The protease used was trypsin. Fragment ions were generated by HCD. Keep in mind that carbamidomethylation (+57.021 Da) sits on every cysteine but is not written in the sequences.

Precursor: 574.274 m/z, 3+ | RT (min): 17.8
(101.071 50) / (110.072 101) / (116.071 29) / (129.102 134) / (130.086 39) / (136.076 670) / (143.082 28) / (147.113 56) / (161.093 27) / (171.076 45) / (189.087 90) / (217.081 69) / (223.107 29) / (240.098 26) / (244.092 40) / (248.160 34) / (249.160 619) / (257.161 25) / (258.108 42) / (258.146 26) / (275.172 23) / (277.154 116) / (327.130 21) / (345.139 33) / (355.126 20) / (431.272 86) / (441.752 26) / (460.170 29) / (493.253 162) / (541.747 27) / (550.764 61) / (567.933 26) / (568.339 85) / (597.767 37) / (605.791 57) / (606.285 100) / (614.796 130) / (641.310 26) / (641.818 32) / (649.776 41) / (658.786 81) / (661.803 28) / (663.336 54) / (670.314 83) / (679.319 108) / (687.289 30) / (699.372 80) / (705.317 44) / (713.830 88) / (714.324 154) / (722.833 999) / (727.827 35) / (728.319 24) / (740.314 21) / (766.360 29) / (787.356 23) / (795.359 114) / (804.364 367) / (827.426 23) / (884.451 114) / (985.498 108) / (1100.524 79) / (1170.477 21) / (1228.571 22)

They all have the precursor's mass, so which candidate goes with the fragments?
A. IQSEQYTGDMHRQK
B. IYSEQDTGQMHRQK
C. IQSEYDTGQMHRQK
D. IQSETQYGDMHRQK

Candidate B.

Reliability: confident, 99%
Labelled peaks: 147.113 = y1+, 275.172 = y2+, 431.272 = y3+, 699.372 = y5+, 827.426 = y6+, 884.451 = y7+, 985.498 = y8+, 493.253 = y8++, 1100.524 = y9+, 550.764 = y9++, 614.796 = y10++, 679.319 = y11++, 722.833 = y12++, 804.364 = y13++, 277.154 = b2+, 129.102 = y1-H2O+, 130.086 = y1-NH3+, 257.161 = y2-H2O+, 258.146 = y2-NH3+, 605.791 = y10-H2O++, 606.285 = y10-NH3++, 670.314 = y11-H2O++, 713.830 = y12-H2O++, 714.324 = y12-NH3++, 795.359 = y13-H2O++, 249.160 = a2+, 189.087 = int(SE-CO), 217.081 = int(SE), 240.098 = int(EQ-H2O), 244.092 = int(QD), 258.108 = int(EQ), 327.130 = int(SEQ-H2O), 345.139 = int(SEQ), 460.170 = int(SEQD), 101.071 = imm(Q), 110.072 = imm(H), 136.076 = imm(Y)